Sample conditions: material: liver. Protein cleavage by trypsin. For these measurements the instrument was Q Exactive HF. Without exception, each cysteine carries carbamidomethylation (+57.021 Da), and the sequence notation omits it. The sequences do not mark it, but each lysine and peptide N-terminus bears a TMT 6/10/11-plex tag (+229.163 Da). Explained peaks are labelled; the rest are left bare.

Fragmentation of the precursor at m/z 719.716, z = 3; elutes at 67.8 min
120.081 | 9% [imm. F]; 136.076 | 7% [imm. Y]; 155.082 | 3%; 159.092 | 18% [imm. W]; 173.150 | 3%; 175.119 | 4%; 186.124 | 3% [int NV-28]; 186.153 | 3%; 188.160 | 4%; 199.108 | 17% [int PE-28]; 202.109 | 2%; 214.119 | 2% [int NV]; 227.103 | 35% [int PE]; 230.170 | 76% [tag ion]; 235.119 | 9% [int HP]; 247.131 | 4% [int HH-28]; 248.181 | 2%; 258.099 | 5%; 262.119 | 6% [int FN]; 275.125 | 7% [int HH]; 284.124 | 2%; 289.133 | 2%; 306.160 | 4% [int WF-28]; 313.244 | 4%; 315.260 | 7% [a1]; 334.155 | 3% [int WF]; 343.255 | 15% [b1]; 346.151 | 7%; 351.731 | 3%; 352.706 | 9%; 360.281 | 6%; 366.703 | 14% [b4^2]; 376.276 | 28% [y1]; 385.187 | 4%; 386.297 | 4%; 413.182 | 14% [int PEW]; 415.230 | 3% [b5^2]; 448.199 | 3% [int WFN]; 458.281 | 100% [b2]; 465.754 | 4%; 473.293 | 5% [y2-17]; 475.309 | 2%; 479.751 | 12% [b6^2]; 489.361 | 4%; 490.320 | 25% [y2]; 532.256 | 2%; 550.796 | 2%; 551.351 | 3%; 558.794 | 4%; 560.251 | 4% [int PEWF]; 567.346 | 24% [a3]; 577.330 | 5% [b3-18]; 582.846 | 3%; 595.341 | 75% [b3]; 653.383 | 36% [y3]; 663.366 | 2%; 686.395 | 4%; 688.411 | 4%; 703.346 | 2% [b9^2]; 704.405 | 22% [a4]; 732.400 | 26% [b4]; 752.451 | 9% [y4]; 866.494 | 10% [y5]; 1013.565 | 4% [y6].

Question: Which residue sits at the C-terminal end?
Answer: Lysine (K)

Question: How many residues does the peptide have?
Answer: The peptide has 13 residues.

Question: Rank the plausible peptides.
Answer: LDHHPEWFNVYNK - 99%

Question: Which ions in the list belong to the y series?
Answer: y1, y2, y3, y4, y5 and y6.